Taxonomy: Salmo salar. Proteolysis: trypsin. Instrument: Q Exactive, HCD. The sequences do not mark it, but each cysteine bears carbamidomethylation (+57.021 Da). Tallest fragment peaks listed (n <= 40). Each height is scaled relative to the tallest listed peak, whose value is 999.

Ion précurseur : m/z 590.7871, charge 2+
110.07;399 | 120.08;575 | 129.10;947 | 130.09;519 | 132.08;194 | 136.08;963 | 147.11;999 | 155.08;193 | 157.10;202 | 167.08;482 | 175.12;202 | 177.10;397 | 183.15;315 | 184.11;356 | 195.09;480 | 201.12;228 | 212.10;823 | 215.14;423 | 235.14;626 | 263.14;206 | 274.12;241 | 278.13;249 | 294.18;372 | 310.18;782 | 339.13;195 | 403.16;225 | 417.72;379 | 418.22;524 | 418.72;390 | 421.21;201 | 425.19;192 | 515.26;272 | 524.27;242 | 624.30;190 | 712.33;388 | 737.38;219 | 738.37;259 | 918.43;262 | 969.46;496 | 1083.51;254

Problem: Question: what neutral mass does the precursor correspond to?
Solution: Neutral mass: 1179.560 Da; formula: (m/z − 1.00728) × 2.

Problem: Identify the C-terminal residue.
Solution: The residue is lysine (K).

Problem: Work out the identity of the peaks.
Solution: 129.10 = y1-H2O+; 130.09 = y1-NH3+; 136.08 = imm Y; 147.11 = y1+; 184.11 = a2+; 212.10 = b2+; 310.18 = y2+; 339.13 = b4-NH3+; 403.16 = int CLE; 421.21 = y3-H2O+; 712.33 = y5+; 969.46 = y8+; 1083.51 = y9+

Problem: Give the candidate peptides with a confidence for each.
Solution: PNSGLCLEYK, near certain

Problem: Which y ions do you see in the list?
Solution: y1, y2, y5, y8 and y9.

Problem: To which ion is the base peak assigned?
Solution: mz=147.11; ion=y1+; description=the last residue (K), charge 1+